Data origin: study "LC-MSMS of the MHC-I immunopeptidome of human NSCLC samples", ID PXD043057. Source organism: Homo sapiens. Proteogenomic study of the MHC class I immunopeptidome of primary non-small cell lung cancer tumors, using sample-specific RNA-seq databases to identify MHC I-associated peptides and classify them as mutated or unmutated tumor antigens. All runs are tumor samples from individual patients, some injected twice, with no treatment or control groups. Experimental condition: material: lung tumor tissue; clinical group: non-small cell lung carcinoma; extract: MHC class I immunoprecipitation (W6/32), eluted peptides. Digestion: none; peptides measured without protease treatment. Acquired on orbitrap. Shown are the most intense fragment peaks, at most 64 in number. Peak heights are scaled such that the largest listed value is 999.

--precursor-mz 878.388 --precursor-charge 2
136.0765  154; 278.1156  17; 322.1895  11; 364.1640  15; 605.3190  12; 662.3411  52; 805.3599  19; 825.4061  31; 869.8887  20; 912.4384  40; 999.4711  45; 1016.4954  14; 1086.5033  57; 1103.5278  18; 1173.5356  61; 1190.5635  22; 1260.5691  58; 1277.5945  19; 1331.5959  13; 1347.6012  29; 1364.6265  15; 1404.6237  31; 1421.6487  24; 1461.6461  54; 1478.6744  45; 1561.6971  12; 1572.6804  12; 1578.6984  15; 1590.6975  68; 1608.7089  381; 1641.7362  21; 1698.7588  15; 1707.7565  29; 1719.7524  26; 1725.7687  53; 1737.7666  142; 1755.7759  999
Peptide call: GGYGGSSSSSSYGSGRRF, probability 99%
Mods: none
Formula: C72H106N24O28
Share of listed intensity explained: 73%
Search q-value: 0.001
Assigned peaks: Y immonium at 136.0765, b3 at 278.1156, y2 at 322.1895, y5-NH3 at 605.3190, y6-NH3 at 662.3411, y7-NH3 at 825.4061, y8-NH3 at 912.4384, y9-NH3 at 999.4711, y9 at 1016.4954, y10-NH3 at 1086.5033, y10 at 1103.5278, y11-NH3 at 1173.5356, y11 at 1190.5635, y12-NH3 at 1260.5691, y12 at 1277.5945, y13-NH3 at 1347.6012, y13 at 1364.6265, y14-NH3 at 1404.6237, y14 at 1421.6487, y15-NH3 at 1461.6461, y15 at 1478.6744, b17-H2O at 1572.6804, b17 at 1590.6975, y16 at 1641.7362, y17 at 1698.7588, precursor at 1755.7759